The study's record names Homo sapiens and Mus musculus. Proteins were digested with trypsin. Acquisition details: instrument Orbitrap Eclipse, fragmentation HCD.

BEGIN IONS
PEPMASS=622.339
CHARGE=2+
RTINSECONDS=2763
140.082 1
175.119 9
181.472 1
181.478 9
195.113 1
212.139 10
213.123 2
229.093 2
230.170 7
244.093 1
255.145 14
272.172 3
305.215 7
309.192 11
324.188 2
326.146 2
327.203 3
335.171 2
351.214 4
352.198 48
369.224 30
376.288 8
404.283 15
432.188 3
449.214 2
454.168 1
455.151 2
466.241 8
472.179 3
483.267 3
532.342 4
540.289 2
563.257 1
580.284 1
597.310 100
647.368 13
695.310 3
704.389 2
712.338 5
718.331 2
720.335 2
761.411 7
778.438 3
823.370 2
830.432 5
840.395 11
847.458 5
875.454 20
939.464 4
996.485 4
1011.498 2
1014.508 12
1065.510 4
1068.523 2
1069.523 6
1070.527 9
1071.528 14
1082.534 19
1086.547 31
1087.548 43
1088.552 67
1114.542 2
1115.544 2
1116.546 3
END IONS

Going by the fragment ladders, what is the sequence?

The precursor has m/z 622.339 and charge 2+, which gives a neutral mass of 1242.663 Da.

y ladder, read from the C-terminal end, beginning with water plus a proton (19.018):
y1 175.119: +156.101 = R
y2 272.172: +97.053 = P
y3 369.224: +97.052 = P
y4 483.267: +114.043 = N
y5 540.289: +57.022 = G
y6 597.310: +57.021 = G
y7 712.338: +115.028 = D
y8 840.395: +128.057 = Q
Taking the last y ion from MH+ leaves 403.28 = V with the terminal +304.21

b ions read from the N-terminal end; the starting point is a proton (1.007):
b1 404.283: +403.276 = V with the terminal +304.21
b2 532.342: +128.059 = Q
b3 647.368: +115.026 = D
b4 704.389: +57.021 = G
b5 761.411: +57.022 = G
b6 875.454: +114.043 = N
Remainder from the last b ion to MH+ minus water: 350.21 = a stretch of undetermined residues

Match: (tmtpro)-VQDGGNPPR, calculated mass 1242.664 Da.

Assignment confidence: 99%
Peaks accounted for:
m/z 597.310: y6
m/z 352.198: y3-NH3
m/z 369.224: y3
m/z 875.454: b6
m/z 404.283: b1
m/z 255.145: y2-NH3
m/z 647.368: b3
m/z 840.395: y8
m/z 175.119: y1
m/z 376.288: a1
m/z 466.241: y4-NH3
m/z 761.411: b5
m/z 305.215: intact tag
m/z 712.338: y7
m/z 847.458: a6
m/z 532.342: b2
m/z 351.214: y3-H2O
m/z 695.310: y7-NH3
m/z 272.172: y2
m/z 483.267: y4
m/z 823.370: y8-NH3
m/z 540.289: y5
m/z 704.389: b4
m/z 229.093: GGN internal
m/z 326.146: GGNP internal
m/z 195.113: PP internal
m/z 580.284: y6-NH3
m/z 244.093: QD internal